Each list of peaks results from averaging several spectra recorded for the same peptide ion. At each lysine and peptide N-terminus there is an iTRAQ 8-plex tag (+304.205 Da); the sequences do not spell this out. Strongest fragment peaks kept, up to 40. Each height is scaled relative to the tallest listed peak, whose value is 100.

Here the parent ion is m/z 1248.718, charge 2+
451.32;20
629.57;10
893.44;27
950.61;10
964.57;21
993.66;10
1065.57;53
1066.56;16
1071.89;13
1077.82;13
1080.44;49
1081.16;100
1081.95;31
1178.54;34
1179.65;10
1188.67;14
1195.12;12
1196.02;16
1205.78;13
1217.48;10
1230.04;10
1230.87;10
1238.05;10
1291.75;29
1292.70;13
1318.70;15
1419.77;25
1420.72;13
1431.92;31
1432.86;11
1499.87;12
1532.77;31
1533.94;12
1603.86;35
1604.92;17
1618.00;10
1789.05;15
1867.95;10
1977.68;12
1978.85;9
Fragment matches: y1 451.32 | b4 629.57 | y6 893.44 | b7 950.61 | y7 964.57 | b8 1065.57 | b8+i 1066.56 | y8 1077.82 | b9 1178.54 | b9+i 1179.65 | y9-NH3 1188.67 | y9 1205.78 | b10 1291.75 | b10+i 1292.70 | y10 1318.70 | b11 1419.77 | b11+i 1420.72 | y11 1431.92 | y11+i 1432.86 | b12 1532.77 | b12+i 1533.94 | b13 1603.86 | b13+i 1604.92 | y13 1618.00 | b15 1789.05 | y15 1867.95
Potential peptides:
1. GGPISYADIIQLAGQSAVK - 0.99
Modifications: only the fixed ones
Elemental formula: C98[13C]14H186N28[15N]2O33
Monoisotopic mass: 2495.4209 Da
Protein: Thylakoid lumenal 29 kDa protein, chloroplastic (TL29, P82281)
Protein positions: 174-192

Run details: The biological material was derived from Arabidopsis thaliana. Peptides were fragmented with CID. Fragment m/z values are accurate only to about 0.5.